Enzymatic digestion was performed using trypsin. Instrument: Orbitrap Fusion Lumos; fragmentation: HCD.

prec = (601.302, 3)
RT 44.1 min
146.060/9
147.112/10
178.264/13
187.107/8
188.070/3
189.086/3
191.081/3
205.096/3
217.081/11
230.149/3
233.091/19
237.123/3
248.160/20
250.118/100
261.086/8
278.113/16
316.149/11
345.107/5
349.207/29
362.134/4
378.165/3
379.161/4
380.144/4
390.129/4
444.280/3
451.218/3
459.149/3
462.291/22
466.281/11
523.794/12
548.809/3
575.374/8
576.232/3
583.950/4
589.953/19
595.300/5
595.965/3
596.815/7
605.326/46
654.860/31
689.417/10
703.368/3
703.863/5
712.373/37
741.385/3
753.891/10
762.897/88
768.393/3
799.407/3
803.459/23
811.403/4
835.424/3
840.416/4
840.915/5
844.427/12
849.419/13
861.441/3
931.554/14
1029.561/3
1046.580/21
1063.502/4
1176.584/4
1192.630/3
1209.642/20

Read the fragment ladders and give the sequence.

The neutral mass of the precursor (m/z 601.302, 3+) is 1800.884 Da.

y series, reading in from the C-terminus, initial value water plus a proton (19.018):
y1 147.112: +128.094 = K
y2 248.160: +101.048 = T
y3 349.207: +101.047 = T
y4 462.291: +113.084 = L/I
y5 575.374: +113.083 = L/I
y6 689.417: +114.043 = N
y7 803.459: +114.042 = N
y8 931.554: +128.095 = K
y9 1046.580: +115.026 = D
y10 1209.642: +163.062 = Y
The gap from the last y ion to the whole peptide (MH+) is 592.25, which corresponds to an unread stretch

Here is the b series, read from the N-terminus and starting from a proton (1.007):
b2 278.113: +277.106 = maybe N + Y; order not shown
b3 379.161: +101.048 = T

Joining the ladders at b 379.161 and y 1209.642: 214.10 = maybe D + V; order not shown

Result: (277.106 Da)T(214.10 Da)YDKNNLLTTK, incomplete where a mass is shown. L is written for L/I.

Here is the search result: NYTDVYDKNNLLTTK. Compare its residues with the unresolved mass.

Gap 277.106 -> NY (277.106)
Gap 214.10 -> DV (214.095)
Whole peptide: calculated 1800.889 Da, measured 1800.884.

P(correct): 0.99
Marked peaks:
m/z 147.112: y1
m/z 248.160: y2
m/z 349.207: y3
m/z 462.291: y4
m/z 575.374: y5
m/z 689.417: y6
m/z 803.459: y7
m/z 931.554: y8
m/z 466.281: y8^2
m/z 1046.580: y9
m/z 523.794: y9^2
m/z 1209.642: y10
m/z 605.326: y10^2
m/z 654.860: y11^2
m/z 712.373: y12^2
m/z 762.897: y13^2
m/z 844.427: y14^2
m/z 278.113: b2
m/z 379.161: b3
m/z 230.149: y2-18
m/z 444.280: y4-18
m/z 1029.561: y9-17
m/z 596.815: y10-17^2
m/z 703.368: y12-18^2
m/z 703.863: y12-17^2
m/z 753.891: y13-18^2
m/z 835.424: y14-18^2
m/z 261.086: b2-17
m/z 362.134: b3-17
m/z 576.232: b5-17
m/z 250.118: a2
m/z 595.300: p-18^3
m/z 189.086: internal-TD-28
m/z 217.081: internal-TD
m/z 316.149: internal-TDV
m/z 378.165: internal-DVY
m/z 380.144: internal-YTD